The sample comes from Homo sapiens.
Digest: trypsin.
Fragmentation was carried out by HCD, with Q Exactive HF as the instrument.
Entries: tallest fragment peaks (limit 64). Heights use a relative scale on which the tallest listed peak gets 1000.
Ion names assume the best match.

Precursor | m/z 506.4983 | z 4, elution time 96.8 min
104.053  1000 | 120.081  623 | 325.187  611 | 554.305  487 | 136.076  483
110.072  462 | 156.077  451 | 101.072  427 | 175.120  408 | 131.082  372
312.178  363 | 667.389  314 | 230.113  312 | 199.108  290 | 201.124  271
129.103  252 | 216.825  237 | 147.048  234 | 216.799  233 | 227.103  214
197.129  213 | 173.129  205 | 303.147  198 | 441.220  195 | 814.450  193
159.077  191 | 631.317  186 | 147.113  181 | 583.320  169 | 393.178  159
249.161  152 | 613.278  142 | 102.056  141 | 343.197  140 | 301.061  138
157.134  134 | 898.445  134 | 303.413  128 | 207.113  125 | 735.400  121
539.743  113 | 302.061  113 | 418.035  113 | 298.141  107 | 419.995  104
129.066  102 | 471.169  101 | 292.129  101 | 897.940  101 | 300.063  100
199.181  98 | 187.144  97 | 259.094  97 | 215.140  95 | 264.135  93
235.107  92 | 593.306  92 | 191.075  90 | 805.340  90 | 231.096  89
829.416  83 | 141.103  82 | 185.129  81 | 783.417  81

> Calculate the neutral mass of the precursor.
2021.964 Da; that is (m/z − 1.00728) times 4.

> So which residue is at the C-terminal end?
Residue: arginine (R).

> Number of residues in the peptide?
16 residues in total.

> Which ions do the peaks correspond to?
{"175.120": "y1 +R", "312.178": "y2 +H", "441.220": "y3 +E", "554.305": "y4 +L", "667.389": "y5 +I", "814.450": "y6 +F", "897.940": "y14^2+", "631.317": "y15^3+ +P", "325.187": "y5-H2O^2+", "471.169": "internal PEED", "102.056": "imm. E", "104.053": "imm. M", "110.072": "imm. H", "120.081": "imm. F", "898.445": "y14^2+ M+1"}

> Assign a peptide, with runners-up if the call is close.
{"MPEEDNKIDHFILEHR": "confident"}

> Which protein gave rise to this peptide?
FSD1-like protein (FSD1L, Q9BXM9), residues 220 to 235.